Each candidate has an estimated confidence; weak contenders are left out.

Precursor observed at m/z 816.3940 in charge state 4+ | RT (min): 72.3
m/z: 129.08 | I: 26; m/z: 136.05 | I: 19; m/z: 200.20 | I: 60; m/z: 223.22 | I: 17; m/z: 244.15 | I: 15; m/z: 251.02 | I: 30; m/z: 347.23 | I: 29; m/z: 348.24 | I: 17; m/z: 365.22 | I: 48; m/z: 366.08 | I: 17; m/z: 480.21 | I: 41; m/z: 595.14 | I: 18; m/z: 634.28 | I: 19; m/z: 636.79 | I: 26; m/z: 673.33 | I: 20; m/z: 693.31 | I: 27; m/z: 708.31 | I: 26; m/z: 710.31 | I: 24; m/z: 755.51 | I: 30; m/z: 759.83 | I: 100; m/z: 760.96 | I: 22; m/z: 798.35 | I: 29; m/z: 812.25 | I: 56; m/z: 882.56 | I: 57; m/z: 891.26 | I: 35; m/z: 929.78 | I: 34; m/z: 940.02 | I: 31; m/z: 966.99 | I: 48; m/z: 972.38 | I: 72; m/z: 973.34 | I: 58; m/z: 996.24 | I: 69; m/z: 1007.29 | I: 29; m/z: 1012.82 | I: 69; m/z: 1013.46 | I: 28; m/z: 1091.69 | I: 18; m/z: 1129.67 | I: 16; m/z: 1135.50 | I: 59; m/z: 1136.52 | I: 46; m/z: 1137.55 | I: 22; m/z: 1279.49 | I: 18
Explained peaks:
480.21: y4
595.14: y5 +D
708.31: y6 +L
972.38: y8 +TY
1135.50: y9 +Y
636.79: y10++ +H
693.31: y11++ +L
966.99: y24+++
1012.82: y25+++ +H
365.22: b3 +NIH
996.24: b17++
710.31: b18+++ +H
798.35: b20+++ +YT
347.23: b3-H2O
759.83: b13-H2O++
200.20: a2
136.05: immonium Y
1136.52: y9 isotope
What it could be:
#1 NIHLDNPYDINRAPDELHYTYLDTFGR (0.90)
Modified residues: none | Elemental formula: C146H212N40O46 | Calculated mass: 3261.5479 Da | Precursor error: -0.3 ppm | Matched intensity: 57% | Bonds covered: 10 of 26 | Protein: Dolichyl-diphosphooligosaccharide--protein glycosyltransferase subunit 1 (rpn1.S, Q7ZX69) | Protein positions: 368-394 | Precursor neutral mass: 3261.547 Da

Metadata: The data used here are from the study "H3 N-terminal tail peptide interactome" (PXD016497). Source species: Xenopus laevis. Recorded for this sample: material: egg extract; extract: biotinylated H3.3 N-terminal tail peptide pull-down, streptavidin beads. The sample was digested using trypsin. Instrument: Orbitrap Fusion, HCD. Fragment m/z values are accurate only to about 0.5.